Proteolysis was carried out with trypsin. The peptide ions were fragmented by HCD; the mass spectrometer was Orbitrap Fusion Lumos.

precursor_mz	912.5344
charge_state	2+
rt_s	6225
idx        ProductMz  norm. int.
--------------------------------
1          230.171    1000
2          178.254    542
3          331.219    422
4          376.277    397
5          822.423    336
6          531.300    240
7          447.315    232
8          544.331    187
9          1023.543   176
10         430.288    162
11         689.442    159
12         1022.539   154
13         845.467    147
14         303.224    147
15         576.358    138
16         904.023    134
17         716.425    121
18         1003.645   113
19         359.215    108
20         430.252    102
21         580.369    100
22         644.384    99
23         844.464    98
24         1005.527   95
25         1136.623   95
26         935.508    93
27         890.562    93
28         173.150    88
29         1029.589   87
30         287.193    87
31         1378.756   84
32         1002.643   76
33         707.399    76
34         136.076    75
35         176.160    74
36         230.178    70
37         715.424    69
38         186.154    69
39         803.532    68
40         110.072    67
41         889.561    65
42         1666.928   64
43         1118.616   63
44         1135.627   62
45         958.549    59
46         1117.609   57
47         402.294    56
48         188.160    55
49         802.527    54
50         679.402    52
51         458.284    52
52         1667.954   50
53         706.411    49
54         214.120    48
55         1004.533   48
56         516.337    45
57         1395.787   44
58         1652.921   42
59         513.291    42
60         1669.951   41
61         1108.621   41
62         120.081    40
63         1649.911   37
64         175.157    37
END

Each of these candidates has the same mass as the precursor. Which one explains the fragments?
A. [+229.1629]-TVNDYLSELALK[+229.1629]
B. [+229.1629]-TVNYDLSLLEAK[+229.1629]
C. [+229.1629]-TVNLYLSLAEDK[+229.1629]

Answer: B
A count of matched b and y ions gives 10 for A, 15 for B and 4 for C.

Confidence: confident
Matched peaks: imm Y 136.076 | internal-VN 214.120 | tag ion 230.171 | a1 303.224 | b1 331.219 | y1 376.277 | a2 402.294 | b2 430.288 | y2 447.315 | a3 516.337 | b3 544.331 | y3 576.358 | a4 679.402 | y4 689.442 | b4 707.399 | y5 802.527 | b5 822.423 | y6 889.561 | precursor-NH3²⁺ 904.023 | b6 935.508 | y7 1002.643 | b7-H2O 1004.533 | b7 1022.539 | b7 M+1 1023.543 | b8-H2O 1117.609 | b8-H2O M+1 1118.616 | b8 1135.627